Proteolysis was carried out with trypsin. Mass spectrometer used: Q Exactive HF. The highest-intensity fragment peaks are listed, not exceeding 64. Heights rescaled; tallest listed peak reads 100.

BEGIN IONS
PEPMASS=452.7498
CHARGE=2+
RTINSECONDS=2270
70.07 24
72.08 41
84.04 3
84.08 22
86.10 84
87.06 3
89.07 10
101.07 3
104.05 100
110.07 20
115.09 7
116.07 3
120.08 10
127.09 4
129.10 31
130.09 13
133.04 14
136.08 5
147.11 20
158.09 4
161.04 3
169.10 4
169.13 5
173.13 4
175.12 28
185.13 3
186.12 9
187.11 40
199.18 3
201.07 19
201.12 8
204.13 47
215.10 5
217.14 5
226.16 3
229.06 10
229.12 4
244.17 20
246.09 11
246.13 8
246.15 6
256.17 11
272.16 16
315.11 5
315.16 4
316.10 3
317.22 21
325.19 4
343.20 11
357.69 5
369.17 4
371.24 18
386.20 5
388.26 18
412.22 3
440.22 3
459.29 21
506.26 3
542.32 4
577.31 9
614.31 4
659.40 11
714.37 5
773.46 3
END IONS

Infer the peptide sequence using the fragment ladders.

At charge 2+, a precursor m/z of 452.7498 gives a neutral mass of 903.485 Da.

For the y series, read from the C-terminus and start from water plus a proton (19.018):
y1 147.11: +128.09 = K
y2 204.13: +57.02 = G
y3 317.22: +113.09 = L/I
y4 388.26: +71.04 = A
y5 459.29: +71.03 = A
y7 659.40: +200.11 = a gap that may be L/I + S, or T + V (this step gives no order)
y8 773.46: +114.06 = N
Taking the last y ion from MH+ leaves 131.03 = M

So far the sequence reads MN[200.11]AALGK, with masses in place of the unread parts. Read L as L or I.

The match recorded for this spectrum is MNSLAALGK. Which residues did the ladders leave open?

SL accounts for the 200.11 gap (calc. 200.116).
The peptide's calculated mass is 903.485 Da.

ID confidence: secure
Marked peaks:
mz,ion
84.08,imm. K-NH3
86.10,imm. L/I
87.06,imm. N
104.05,imm. M
129.10,y1-H2O
130.09,y1-NH3
147.11,y1
173.13,internal-SL-CO
185.13,internal-LA
186.12,y2-H2O
187.11,y2-NH3
201.12,internal-SL
204.13,y2
229.06,b2-NH3
246.09,b2
256.17,internal-LAA
272.16,internal-SLA
315.11,b3-H2O
315.16,internal-NSL
316.10,b3-NH3
317.22,y3
343.20,internal-SLAA
386.20,internal-NSLA
388.26,y4
459.29,y5
659.40,y7
773.46,y8